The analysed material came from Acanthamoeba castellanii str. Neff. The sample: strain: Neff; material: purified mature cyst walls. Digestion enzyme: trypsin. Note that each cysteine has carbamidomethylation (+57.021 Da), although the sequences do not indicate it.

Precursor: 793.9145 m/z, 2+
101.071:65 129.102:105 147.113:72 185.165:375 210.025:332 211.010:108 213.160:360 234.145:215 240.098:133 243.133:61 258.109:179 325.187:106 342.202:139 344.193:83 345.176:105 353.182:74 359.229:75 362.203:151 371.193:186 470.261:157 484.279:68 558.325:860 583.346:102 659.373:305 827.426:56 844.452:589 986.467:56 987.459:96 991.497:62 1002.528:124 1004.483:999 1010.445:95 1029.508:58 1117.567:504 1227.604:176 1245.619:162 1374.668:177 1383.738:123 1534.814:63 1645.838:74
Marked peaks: y1 +K 147.11; y2 +S 234.15; y3 +Q 362.20; y5 +PV 558.33; y6 +T 659.37; y8 +GQ 844.45; y9 +C 1004.48; y10 +L 1117.57; y11 +Q 1245.62; y12 +E 1374.67; b2 +VL 213.16; b3 +E 342.20; b4 +Q 470.26; b5 +L 583.35; b9 1029.51; y1-H2O 129.10; y3-H2O 344.19; y3-NH3 345.18; y8-NH3 827.43; y9-H2O 986.47; y9-NH3 987.46; y11-H2O 1227.60; a2 185.17; EQ-H2O internal 240.10; LE internal 243.13; EQ internal 258.11; PVQ internal 325.19; LEQ-H2O internal 353.18; LEQ internal 371.19; LEQL internal 484.28; imm(Q) 101.07
Call: VLEQLCGQTPVQSK
Reliability: near certain
Modified residues: only the fixed ones
Bond coverage: 10 of 13
Protein's organism: Acanthamoeba castellanii
Measured neutral mass: 1585.814 Da